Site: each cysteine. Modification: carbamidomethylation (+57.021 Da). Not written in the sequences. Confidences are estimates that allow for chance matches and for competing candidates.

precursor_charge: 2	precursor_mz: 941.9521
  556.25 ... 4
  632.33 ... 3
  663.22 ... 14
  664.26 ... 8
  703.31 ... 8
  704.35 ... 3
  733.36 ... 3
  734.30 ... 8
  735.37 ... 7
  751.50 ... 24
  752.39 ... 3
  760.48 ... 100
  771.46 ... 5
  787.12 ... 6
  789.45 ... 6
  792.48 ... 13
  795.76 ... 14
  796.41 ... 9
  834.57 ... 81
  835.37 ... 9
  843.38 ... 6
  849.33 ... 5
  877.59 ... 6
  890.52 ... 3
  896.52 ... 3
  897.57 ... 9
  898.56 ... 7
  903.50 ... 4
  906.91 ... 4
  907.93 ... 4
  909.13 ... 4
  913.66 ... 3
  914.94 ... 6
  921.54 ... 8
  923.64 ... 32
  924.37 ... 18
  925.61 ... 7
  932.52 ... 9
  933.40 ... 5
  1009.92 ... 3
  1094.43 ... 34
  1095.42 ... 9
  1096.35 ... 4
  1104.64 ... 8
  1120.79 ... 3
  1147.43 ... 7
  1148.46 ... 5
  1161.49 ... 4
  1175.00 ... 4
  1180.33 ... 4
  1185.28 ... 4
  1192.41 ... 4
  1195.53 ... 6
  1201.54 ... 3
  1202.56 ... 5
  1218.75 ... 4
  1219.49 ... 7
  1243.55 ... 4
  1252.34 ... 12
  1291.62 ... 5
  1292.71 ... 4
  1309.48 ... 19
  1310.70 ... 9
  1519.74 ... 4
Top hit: EYAPIGGTPEFCLETAK (prob. 90%)
Mods: only the fixed ones
Monoisotopic mass: 1881.8819 Da
Error: +4.1 ppm
Explained intensity: 37%
Order not shown by the fragments: E1-Y2, P4-I5, P9-K17
Fragment assignments:
b_5-H2O 556.25
y_14-H2O++ 751.50
y_14++ 760.48
b_8 789.45
y_15++ 795.76
y_9 1094.43
y_9 M+1 1095.42
y_10 1195.53
y_11 1252.34
y_12-H2O 1291.62
y_12-H2O M+1 1292.71
y_12 1309.48
y_14 1519.74

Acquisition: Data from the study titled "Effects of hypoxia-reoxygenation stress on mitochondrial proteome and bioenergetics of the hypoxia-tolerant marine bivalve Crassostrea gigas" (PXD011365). The sample is from Magallana gigas. Conditions of this sample: material: gill mitochondria; extract: phosphoprotein-enriched mitochondrial proteins. Protease: trypsin. Fragments were measured at unit resolution, so match them within 0.5 m/z.